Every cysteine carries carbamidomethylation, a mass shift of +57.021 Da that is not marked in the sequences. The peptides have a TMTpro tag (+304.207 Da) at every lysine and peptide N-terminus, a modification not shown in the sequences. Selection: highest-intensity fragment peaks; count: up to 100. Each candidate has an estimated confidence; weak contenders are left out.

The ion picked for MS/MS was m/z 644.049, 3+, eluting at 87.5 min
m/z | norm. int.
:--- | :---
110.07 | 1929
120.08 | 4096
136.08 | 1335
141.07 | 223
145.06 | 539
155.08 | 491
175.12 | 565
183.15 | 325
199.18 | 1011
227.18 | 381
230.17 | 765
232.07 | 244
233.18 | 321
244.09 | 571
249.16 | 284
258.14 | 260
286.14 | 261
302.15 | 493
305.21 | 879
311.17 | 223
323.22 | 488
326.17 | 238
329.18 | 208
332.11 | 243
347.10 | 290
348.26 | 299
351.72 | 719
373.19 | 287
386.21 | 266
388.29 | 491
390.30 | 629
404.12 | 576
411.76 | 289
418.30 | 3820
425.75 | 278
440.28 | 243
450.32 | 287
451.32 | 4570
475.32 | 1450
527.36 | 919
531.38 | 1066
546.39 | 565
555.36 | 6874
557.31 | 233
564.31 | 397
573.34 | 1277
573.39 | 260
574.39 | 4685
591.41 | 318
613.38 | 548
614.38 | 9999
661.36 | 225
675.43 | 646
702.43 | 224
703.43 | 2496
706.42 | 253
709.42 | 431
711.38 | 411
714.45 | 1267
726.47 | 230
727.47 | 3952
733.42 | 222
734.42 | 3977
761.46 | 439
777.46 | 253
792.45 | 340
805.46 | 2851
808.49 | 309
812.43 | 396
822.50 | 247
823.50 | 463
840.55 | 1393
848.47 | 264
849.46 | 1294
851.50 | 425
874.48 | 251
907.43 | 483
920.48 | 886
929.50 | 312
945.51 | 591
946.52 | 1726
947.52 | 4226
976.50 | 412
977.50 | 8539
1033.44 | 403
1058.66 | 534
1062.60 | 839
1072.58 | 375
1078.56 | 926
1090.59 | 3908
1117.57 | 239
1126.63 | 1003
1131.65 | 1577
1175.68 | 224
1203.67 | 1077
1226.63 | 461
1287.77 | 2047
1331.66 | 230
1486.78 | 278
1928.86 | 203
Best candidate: LGVCAN(deam)GLLIYK (0.99)
Backbone bonds with an ion: 11 of 11
Stretches of unproven order: none
Labelled peaks: 451.32 [y1], 614.38 [y2], 727.47 [y3], 840.55 [y4], 418.30 [b1], 475.32 [b2], 574.39 [b3], 734.42 [b4], 805.46 [b5], 920.48 [b6], 977.50 [b7], 1090.59 [b8], 1203.67 [b9], 1072.58 [b8-H2O], 390.30 [a1], 546.39 [a3], 706.42 [a4], 777.46 [a5], 1062.60 [a8], 1175.68 [a9], 199.18 [int LL-CO], 227.18 [int LL], 232.07 [int CA], 244.09 [int AN(deam)G], 286.14 [int N(deam)GL], 347.10 [int CAN(deam)], 404.12 [int CAN(deam)G], 136.08 [imm(Y)], 305.21 [intact tag]

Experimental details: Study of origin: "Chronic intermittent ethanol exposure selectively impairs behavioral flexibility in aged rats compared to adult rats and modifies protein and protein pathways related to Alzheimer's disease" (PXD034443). Species of origin: Rattus norvegicus. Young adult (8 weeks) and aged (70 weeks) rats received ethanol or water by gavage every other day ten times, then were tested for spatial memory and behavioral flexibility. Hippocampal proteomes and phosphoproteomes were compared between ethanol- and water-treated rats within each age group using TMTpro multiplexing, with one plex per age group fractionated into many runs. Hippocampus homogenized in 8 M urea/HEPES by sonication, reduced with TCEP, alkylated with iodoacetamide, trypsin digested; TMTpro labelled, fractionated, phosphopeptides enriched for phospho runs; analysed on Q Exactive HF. Sample conditions: material: hippocampus; time: young adult (8 weeks old at start); tmt mix: ethanol gavage and water gavage rats; fraction: 14. Proteolysis was carried out with trypsin. The peptides were measured on Q Exactive HF.